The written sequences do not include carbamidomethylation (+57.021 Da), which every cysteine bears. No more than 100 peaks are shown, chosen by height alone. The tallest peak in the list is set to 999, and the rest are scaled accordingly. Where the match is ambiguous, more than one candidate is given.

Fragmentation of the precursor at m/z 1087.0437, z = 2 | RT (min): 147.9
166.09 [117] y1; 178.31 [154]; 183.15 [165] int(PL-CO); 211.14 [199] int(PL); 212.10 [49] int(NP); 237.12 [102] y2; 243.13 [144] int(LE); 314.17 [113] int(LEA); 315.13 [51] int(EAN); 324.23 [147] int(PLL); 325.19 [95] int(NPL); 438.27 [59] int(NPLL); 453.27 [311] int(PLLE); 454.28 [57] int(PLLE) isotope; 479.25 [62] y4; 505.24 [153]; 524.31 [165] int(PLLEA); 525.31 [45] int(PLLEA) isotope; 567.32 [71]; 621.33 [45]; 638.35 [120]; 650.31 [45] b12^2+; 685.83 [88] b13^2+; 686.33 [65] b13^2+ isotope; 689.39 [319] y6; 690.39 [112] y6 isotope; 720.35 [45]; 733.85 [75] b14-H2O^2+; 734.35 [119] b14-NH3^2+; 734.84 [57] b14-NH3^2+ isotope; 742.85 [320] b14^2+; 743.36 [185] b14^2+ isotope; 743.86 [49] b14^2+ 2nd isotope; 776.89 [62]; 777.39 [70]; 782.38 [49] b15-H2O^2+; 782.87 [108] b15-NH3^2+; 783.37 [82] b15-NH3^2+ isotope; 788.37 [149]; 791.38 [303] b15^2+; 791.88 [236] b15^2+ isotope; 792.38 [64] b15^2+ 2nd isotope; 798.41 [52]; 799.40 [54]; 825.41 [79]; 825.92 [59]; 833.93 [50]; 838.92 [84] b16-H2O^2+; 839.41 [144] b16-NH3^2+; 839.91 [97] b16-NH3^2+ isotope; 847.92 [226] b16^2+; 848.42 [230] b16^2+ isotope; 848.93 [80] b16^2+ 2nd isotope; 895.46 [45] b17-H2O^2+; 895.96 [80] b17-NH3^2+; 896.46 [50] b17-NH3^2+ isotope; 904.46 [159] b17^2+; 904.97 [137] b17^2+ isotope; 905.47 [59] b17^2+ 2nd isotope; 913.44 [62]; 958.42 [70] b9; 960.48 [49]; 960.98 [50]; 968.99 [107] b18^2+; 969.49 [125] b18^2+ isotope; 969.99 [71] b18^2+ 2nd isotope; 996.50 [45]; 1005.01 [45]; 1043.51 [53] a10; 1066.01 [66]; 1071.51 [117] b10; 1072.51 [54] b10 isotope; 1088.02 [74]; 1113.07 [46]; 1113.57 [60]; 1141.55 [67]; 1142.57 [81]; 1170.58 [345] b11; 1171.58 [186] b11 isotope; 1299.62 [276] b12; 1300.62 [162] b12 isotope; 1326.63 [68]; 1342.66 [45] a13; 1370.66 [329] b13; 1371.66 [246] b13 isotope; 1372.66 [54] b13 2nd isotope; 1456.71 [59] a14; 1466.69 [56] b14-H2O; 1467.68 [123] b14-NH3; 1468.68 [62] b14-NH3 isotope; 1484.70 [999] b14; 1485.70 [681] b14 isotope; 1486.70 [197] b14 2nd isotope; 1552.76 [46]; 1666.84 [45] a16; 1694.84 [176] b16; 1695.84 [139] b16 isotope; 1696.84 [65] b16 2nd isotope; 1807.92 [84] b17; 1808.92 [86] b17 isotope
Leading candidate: GTGQDIDDRIVEANPLLEAF
Reliability: very high
Molecular formula: C94H149N25O34 | Monoisotopic mass: 2172.0699 Da | Precursor error: +1.4 ppm | Share of listed intensity explained: 85% | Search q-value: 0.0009

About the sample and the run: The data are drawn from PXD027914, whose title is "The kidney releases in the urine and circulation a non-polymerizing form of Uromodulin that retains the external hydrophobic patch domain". Taxonomy: Homo sapiens. Sample details: method: Orbitrap Fusion Lumos, chymotrypsin digest, EThcD. enzyme=chymotrypsin. Frag. method: HCD.